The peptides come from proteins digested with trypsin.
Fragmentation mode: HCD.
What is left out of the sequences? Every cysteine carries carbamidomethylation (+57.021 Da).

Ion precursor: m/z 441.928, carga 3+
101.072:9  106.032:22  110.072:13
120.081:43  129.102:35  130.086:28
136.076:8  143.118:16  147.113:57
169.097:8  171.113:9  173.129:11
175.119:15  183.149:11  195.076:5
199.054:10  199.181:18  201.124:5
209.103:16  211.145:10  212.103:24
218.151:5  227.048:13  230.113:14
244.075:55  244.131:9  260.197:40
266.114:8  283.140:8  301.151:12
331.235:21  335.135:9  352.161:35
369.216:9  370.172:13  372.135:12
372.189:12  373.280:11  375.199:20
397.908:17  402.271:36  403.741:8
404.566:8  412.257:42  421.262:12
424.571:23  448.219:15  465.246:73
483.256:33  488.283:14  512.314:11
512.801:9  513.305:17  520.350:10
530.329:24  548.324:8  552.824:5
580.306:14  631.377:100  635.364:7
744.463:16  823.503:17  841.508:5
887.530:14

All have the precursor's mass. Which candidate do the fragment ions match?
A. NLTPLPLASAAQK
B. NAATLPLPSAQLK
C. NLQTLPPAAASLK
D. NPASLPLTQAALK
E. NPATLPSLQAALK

Final answer: D, NPASLPLTQAALK. Matched b and y ion counts: 1 for A, 2 for B, 2 for C, 14 for D and 7 for E.

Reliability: firm
What each peak is: imm Q 101.072; y1-H2O 129.102; y1-NH3 130.086; y1 147.113; internal PA 169.097; internal SL-CO 173.129; internal LP-CO 183.149; b2-NH3 195.076; internal SL 201.124; internal LP 211.145; b2 212.103; internal TQ 230.113; y2 260.197; b3-NH3 266.114; b3 283.140; internal TQA 301.151; y3 331.235; b4-H2O 352.161; internal PASL 369.216; b4 370.172; internal TQAA 372.189; y4 402.271; y8-H2O 2+ 412.257; y8 2+ 421.262; b5-H2O 465.246; b5 483.256; y10-H2O 2+ 512.314; y10-NH3 2+ 512.801; y5-NH3 513.305; y5 530.329; y11-NH3 2+ 548.324; b6 580.306; y6 631.377; y7 744.463; y8-H2O 823.503; y8 841.508